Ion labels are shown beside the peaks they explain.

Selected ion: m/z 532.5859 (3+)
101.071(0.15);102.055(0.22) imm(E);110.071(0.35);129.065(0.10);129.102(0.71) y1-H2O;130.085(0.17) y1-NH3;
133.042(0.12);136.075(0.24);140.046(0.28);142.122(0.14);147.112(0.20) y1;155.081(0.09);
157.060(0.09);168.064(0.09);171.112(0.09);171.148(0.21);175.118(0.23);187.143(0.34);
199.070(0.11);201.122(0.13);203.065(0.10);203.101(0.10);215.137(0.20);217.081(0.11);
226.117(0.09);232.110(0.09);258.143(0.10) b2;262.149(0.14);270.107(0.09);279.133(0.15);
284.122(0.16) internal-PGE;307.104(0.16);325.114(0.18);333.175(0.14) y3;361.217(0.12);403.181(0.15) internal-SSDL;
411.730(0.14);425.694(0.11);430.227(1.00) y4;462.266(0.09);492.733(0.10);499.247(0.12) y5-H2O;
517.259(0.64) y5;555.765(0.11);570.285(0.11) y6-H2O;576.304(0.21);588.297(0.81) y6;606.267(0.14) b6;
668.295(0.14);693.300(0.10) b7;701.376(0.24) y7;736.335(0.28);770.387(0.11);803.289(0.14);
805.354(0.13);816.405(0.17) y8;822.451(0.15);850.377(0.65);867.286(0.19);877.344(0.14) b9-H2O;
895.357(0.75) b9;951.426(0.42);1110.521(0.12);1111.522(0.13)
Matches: {"KESSSSSSDLASPGEK": "99%"}
Mods: none | Elemental formula: C63H106N18O30 | Calculated mass: 1594.7322 Da | Explained intensity: 45% | Bond coverage: 10 of 15 | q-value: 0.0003 | Protein match: Uncharacterized protein LOC116299424 (LOC116299424, A0A6P8I5U3) | Protein positions: 40-55 | Precursor neutral mass: 1594.736 Da | Stretches of unproven order: K1-E2, G14-E15

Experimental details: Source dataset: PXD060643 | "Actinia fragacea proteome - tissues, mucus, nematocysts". The specimen is from Actinia fragacea. Conditions of this sample: extract: SDT buffer protein extract, trypsin digest. Digestion enzyme: trypsin. Mass spectrometer: Q Exactive HF.